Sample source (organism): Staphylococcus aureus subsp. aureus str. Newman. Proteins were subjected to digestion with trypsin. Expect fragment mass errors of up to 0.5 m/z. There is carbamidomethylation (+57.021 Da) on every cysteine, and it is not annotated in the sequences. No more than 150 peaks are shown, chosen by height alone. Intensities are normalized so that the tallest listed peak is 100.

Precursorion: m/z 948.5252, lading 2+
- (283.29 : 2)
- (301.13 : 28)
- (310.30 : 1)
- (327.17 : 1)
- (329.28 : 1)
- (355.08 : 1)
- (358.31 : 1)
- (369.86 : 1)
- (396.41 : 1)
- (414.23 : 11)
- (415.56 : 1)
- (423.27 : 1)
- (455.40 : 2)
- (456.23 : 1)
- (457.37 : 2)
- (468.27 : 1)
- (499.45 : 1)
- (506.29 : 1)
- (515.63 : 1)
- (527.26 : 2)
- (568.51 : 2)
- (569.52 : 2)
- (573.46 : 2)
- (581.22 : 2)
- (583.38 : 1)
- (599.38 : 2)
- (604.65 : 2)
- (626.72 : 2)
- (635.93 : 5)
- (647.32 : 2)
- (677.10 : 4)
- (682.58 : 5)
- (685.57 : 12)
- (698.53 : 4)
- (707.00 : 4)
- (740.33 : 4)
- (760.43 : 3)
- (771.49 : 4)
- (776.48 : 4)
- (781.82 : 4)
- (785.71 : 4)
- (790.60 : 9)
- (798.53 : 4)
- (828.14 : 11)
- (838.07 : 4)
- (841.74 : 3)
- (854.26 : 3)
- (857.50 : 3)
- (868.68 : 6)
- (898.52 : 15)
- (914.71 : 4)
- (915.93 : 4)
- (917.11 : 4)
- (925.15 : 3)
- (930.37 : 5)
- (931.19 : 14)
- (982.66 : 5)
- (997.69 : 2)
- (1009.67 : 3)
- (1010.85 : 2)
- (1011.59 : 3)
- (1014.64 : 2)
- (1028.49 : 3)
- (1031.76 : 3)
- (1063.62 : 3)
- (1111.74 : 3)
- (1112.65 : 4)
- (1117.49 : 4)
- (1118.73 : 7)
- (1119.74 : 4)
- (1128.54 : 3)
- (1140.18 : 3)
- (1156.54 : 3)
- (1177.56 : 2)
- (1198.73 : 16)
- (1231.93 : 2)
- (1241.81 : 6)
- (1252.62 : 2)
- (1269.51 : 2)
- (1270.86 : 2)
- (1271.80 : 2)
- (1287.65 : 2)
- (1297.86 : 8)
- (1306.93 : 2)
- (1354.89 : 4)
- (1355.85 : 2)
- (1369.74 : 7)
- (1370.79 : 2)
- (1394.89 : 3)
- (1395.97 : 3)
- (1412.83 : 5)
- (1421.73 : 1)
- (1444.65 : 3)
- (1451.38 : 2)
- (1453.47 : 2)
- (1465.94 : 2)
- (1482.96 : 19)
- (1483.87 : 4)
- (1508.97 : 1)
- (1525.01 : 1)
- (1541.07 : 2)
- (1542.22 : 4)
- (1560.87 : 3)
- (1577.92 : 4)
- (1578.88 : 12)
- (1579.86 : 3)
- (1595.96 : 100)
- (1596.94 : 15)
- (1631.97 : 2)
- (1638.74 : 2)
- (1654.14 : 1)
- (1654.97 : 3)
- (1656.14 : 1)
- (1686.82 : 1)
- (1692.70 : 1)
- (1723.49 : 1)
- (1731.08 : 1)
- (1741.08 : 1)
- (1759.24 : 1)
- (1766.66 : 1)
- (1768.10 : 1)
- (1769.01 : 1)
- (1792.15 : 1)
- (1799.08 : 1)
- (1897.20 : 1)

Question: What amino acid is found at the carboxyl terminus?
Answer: K, that is, lysine.

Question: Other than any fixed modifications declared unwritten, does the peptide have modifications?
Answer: No, nothing to report.

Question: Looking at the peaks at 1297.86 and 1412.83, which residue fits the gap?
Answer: Subtraction gives 114.97, which matches the residue mass of aspartate (D) (115.03).

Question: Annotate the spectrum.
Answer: {"301.13": "y3", "414.23": "y4", "527.26": "y5", "740.33": "y7", "868.68": "y8", "982.66": "y9", "1111.74": "y10", "1198.73": "y11", "1297.86": "y12", "1412.83": "y13", "707.00": "y13^2", "771.49": "y14^2", "1654.97": "y15", "828.14": "y15^2", "698.53": "b6", "1028.49": "b9", "1156.54": "b10", "1369.74": "b12", "685.57": "b12^2", "1482.96": "b13", "1595.96": "b14", "1394.89": "y13-18", "1011.59": "b9-17", "1465.94": "b13-17", "1577.92": "b14-18", "1578.88": "b14-17", "1370.79": "b12 isotope", "1395.97": "y13-18 isotope", "1483.87": "b13 isotope", "1579.86": "b14-17 isotope", "1596.94": "b14 isotope", "1656.14": "y15 isotope"}

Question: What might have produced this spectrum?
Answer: LQLEDVSENKNVIIPGK
Confidence: confident, 99%

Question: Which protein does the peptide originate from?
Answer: Beta sliding clamp (dnaN, P0A024), residues 190 to 206; it is shared, with other genes numbering 1.

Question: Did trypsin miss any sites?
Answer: Missed sites: 1, after K10.

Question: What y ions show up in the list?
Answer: y3, y4, y5, y7, y8, y9, y10, y11, y12, y13, y14 and y15.

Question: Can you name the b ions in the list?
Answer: b6, b9, b10, b12, b13 and b14.